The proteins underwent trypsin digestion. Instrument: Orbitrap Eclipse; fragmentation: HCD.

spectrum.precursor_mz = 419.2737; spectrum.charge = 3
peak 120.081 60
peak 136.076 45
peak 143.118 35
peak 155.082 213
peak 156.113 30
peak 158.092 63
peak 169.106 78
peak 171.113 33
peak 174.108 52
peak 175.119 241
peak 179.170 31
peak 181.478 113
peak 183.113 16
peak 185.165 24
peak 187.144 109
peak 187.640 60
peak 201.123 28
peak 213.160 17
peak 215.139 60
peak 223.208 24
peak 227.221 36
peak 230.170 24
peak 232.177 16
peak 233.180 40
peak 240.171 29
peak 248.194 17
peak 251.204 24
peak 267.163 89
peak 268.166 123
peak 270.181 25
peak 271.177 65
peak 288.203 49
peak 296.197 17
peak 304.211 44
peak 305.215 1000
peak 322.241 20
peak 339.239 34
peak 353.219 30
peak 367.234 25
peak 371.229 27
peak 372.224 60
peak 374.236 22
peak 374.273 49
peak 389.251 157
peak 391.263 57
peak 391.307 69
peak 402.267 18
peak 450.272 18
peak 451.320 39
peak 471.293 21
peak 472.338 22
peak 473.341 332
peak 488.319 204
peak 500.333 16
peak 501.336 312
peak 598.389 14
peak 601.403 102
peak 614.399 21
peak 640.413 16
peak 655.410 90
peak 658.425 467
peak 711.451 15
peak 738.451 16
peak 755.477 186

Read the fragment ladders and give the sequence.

The neutral mass of the precursor (m/z 419.2737, 3+) is 1254.799 Da.

Reading the y ions from the C-terminus, with water plus a proton (19.018) as the start:
y1 175.119: +156.101 = R
y2 288.203: +113.084 = L/I
y3 389.251: +101.048 = T
y4 488.319: +99.068 = V
y5 601.403: +113.084 = L/I
y6 658.425: +57.022 = G
y7 755.477: +97.052 = P
From the final y ion to the full peptide (MH+): 500.33 = a gap that may be P + V, after taking off the terminal +304.21 (this step gives no order)

We read the b series from the N-terminus, starting from a proton (1.007):
b1 402.267: +401.260 = P with the terminal +304.21
b2 501.336: +99.069 = V
b3 598.389: +97.053 = P
b4 655.410: +57.021 = G

Assigned peptide (tmtpro)-PVPGLVTLR, theoretical mass 1254.798 Da. The ladders do not distinguish L from I.

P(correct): 0.99
Assigned peaks: 143.12 (int. GL-CO) | 155.08 (int. PG) | 158.09 (y1-NH3) | 171.11 (int. GL) | 175.12 (y1) | 183.11 (int. VT-H2O) | 185.17 (int. LV-CO) | 187.14 (int. TL-CO) | 201.12 (int. VT) | 213.16 (int. LV) | 215.14 (int. TL) | 268.17 (int. PGL) | 270.18 (int. GLV) | 271.18 (y2-NH3) | 288.20 (y2) | 305.22 (whole tag) | 367.23 (int. VPGL) | 371.23 (int. GLVT) | 372.22 (y3-NH3) | 374.27 (a1) | 389.25 (y3) | 402.27 (b1) | 471.29 (y4-NH3) | 473.34 (a2) | 488.32 (y4) | 501.34 (b2) | 598.39 (b3) | 601.40 (y5) | 640.41 (y6-H2O) | 655.41 (b4) | 658.43 (y6) | 738.45 (y7-NH3) | 755.48 (y7)